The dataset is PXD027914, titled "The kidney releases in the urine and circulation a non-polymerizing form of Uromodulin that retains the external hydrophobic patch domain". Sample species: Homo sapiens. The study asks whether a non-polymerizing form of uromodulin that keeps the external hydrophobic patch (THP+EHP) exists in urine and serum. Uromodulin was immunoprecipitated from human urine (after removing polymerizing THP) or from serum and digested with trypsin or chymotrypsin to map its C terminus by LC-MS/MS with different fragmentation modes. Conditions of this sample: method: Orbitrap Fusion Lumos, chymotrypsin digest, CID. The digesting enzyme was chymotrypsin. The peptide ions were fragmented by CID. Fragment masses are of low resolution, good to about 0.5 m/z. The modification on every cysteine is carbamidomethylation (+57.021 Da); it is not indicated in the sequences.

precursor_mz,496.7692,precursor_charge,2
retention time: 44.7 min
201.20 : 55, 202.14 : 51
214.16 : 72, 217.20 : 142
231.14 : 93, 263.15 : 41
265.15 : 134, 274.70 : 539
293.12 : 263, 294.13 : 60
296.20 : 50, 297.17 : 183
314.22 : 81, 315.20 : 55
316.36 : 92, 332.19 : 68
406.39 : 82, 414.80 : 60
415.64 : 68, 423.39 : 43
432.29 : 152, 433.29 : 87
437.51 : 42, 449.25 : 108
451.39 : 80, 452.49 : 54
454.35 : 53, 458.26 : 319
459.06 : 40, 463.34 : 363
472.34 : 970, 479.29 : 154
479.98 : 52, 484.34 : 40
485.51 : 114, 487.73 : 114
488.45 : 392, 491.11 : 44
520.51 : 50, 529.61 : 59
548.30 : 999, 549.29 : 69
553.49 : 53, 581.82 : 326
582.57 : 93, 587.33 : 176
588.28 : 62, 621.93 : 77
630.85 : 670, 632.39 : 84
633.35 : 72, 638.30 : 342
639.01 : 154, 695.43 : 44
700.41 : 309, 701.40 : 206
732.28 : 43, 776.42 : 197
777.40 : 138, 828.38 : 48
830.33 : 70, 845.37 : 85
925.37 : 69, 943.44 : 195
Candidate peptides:
* YEIEKIPT (prob. 0.99)
PTMs: none
Molecular formula: C46H73N9O15
Monoisotopic mass: 991.5226 Da
Error: +1.2 ppm
Intensity explained: 18%
Bonds covered: 4 of 7
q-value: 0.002
From protein: Apolipoprotein D (APOD, P05090)
Species: Homo sapiens
Cleavage: one end was not made by the enzyme
Labelled peaks: 217.20 y(2), 265.15 a(2), 293.12 b(2), 406.39 y(7)-H2O(2+) or b(3), 458.26 y(4), 487.73 p-H2O(2+), 587.33 y(5), 588.28 y(5)+i, 700.41 y(6), 776.42 b(6)